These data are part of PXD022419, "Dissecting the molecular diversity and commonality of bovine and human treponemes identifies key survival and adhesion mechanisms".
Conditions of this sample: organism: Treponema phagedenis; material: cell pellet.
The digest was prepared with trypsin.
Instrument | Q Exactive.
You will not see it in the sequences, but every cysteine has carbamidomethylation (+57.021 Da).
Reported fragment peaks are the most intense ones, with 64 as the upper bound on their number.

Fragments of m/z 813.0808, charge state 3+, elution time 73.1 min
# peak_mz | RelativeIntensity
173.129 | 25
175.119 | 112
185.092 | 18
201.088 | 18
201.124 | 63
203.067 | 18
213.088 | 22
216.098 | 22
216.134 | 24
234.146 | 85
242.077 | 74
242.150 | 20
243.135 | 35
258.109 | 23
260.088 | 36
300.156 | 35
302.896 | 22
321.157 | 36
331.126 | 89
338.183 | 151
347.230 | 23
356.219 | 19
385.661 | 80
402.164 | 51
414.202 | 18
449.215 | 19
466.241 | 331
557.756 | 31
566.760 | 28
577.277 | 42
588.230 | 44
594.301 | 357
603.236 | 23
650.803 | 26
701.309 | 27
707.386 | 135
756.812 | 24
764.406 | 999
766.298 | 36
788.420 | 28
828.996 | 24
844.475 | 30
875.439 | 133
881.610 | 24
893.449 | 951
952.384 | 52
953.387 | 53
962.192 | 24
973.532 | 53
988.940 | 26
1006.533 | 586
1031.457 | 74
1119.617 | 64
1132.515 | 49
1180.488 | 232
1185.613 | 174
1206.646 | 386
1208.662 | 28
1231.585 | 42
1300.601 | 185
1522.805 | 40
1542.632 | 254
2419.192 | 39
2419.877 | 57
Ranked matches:
  DSGAAEGISKDTVSLLEGLQGAYR - 0.99
Calculated monoisotopic mass: 2436.2132 Da; Share of listed intensity explained: 78%; Backbone bonds with an ion: 18 of 23; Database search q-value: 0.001; Source protein: Do family serine endopeptidase (FUT82_02860, A0A0B7GXS8)
Fragment matches: 173.129 is int IS-CO; 175.119 is y1; 201.088 is int AE; 201.124 is int IS; 203.067 is b2; 216.098 is int SGA; 216.134 is int SK; 242.077 is b3-H2O; 242.150 is int LQ; 243.135 is int LE; 258.109 is int AEG; 260.088 is b3; 300.156 is int EGI; 321.157 is y2-NH3; 331.126 is b4; 338.183 is y2; 356.219 is int LLE; 402.164 is b5; 449.215 is y4-NH3; 466.241 is y4; 557.756 is b12-H2O^2+; 566.760 is b12^2+; 577.277 is y5-NH3; 588.230 is b7; 594.301 is y5; 650.803 is b14-H2O^2+; 701.309 is b8; 707.386 is y6; 764.406 is y7; 875.439 is y8-H2O; 893.449 is y8; 1006.533 is y9; 1031.457 is b11; 1119.617 is y10; 1132.515 is b12; 1206.646 is y11; 1231.585 is b13; 1300.601 is b14-H2O